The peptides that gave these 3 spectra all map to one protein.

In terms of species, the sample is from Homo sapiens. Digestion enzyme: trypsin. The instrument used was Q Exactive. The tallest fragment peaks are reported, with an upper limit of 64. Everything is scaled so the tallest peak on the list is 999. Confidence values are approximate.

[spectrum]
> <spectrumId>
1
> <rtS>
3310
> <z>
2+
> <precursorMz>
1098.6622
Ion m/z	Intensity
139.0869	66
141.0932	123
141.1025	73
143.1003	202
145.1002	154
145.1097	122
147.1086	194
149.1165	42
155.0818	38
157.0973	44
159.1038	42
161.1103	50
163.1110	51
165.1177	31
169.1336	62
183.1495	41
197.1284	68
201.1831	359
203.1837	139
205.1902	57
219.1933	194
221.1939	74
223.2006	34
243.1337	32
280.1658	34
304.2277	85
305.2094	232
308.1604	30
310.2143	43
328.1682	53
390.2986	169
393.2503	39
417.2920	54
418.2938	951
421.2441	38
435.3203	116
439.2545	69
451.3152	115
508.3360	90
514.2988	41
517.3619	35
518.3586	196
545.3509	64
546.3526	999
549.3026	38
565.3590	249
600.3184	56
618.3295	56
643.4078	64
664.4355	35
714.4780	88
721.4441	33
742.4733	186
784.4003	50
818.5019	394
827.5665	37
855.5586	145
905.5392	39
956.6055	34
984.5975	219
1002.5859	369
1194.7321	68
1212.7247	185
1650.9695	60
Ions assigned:
155.0818: internal-PG
157.0973: internal-GV
169.1336: internal-PV-CO
197.1284: internal-PV
243.1337: internal-LQ[Deamidated]
305.2094: cleaved tag
390.2986: a1+
418.2938: b1+
439.2545: internal-PVLQ[Deamidated]
451.3152: y1+
508.3360: y2+
518.3586: a2+
546.3526: b2+
549.3026: internal-PLPSPG
565.3590: y3+
643.4078: b3+
664.4355: y4+
714.4780: a4+
721.4441: y5+
742.4733: b4+
818.5019: y6+
827.5665: a5+
855.5586: b5+
905.5392: y7+
956.6055: a6+
984.5975: b6+
1002.5859: y8+
1194.7321: b8+
1212.7247: y10+
1650.9695: y14+
Likeliest peptide: [iTRAQ8plex]-LQPVLQ[Deamidated]PLPSPGVGGK[iTRAQ8plex]
P(correct): 0.99

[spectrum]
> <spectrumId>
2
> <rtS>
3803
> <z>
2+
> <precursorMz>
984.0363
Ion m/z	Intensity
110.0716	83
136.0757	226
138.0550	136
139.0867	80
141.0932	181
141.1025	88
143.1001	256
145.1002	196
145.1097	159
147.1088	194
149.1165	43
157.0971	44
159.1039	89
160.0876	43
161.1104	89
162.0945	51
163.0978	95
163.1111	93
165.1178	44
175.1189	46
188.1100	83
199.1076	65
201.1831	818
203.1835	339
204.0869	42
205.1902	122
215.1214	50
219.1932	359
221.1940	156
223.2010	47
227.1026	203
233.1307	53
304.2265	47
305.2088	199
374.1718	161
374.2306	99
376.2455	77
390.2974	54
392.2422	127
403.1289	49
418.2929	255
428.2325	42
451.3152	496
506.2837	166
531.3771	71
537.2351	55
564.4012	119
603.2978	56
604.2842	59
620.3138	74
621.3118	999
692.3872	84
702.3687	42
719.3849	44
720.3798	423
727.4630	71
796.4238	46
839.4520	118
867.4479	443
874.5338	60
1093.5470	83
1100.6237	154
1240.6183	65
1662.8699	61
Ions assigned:
136.0757: imm. Y
305.2088: cleaved tag
374.1718: internal-FPE
392.2422: b1+
451.3152: y1+
506.2837: b2+
537.2351: internal-PEFY
564.4012: y2+
603.2978: b3-H2O+
604.2842: b3-NH3+
621.3118: b3+
692.3872: a4+
702.3687: b4-H2O+
720.3798: b4+
727.4630: y3+
839.4520: a5+
867.4479: b5+
874.5338: y4+
1093.5470: b7+
1100.6237: y6+
1240.6183: b8+
Likeliest peptide: [iTRAQ8plex]-SNDVFPEFYLK[iTRAQ8plex]
P(correct): 0.99

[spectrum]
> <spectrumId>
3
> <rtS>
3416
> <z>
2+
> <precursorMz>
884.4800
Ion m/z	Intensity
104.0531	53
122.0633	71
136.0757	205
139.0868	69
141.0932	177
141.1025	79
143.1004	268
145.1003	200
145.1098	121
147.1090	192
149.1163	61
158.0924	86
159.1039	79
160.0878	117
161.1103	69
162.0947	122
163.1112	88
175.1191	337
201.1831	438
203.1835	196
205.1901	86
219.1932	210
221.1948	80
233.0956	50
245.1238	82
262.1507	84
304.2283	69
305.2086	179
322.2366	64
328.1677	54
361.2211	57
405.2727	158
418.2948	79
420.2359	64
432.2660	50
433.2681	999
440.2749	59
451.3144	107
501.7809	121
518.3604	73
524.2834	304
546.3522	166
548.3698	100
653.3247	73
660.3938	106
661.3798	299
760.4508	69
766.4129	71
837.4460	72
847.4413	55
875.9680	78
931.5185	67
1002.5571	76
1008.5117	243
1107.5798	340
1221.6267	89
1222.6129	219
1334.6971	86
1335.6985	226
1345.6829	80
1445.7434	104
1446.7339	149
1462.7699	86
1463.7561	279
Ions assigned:
136.0757: imm. Y
158.0924: y1-NH3+
175.1191: y1+
245.1238: y2-NH3+
262.1507: y2+
361.2211: y3+
405.2727: a1+
433.2681: b1+
518.3604: a2+
524.2834: y4+
546.3522: b2+
653.3247: y5+
661.3798: b3+
760.4508: b4+
766.4129: y6+
837.4460: y7+
875.9680: precursor-NH3++
931.5185: b6+
1002.5571: b7+
1008.5117: y9+
1107.5798: y10+
1222.6129: y11+
1335.6985: y12+
Likeliest peptide: [iTRAQ8plex]-QIN[Deamidated]VGNALEYVSR
P(correct): 0.99

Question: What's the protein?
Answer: Collagen alpha-3(VI) chain (COL6A3, P12111).